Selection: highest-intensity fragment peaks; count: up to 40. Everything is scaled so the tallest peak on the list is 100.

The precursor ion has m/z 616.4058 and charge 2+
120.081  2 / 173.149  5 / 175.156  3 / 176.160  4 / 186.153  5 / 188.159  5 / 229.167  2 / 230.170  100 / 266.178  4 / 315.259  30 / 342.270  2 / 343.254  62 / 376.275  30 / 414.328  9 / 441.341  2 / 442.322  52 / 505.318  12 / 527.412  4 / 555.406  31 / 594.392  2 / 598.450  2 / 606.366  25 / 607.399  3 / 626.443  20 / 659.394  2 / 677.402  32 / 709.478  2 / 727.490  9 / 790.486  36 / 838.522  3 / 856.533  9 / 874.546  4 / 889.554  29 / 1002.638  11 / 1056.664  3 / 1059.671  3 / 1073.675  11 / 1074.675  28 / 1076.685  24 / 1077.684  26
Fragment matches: [(230.170, "intact tag"), (315.259, "a1"), (343.254, "b1"), (376.275, "y1"), (414.328, "a2"), (442.322, "b2"), (505.318, "y2"), (527.412, "a3"), (555.406, "b3"), (598.450, "a4"), (606.366, "y3"), (607.399, "precursor-H2O++"), (626.443, "b4"), (659.394, "y4-H2O"), (677.402, "y4"), (709.478, "b5-H2O"), (727.490, "b5"), (790.486, "y5"), (838.522, "b6-H2O"), (856.533, "b6"), (889.554, "y6")]
Top hit: (tmt)-LVLATEK(tmt)
ID confidence: secure, 99%
Calculated monoisotopic mass: 1230.7953 Da | Mass error: +1.4 ppm | Matched intensity: 77% | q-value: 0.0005 | Protein: Angiotensinogen (Agt, P01015) | Location: 79-85 | Taxon: Rattus norvegicus | Precursor neutral mass: 1230.797 Da | Residues whose order the peaks leave open: none

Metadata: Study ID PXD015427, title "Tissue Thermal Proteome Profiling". Organism: Rattus norvegicus. The enzyme used for digestion was trypsin. The measurements used Q Exactive as the mass spectrometer and HCD for fragmentation.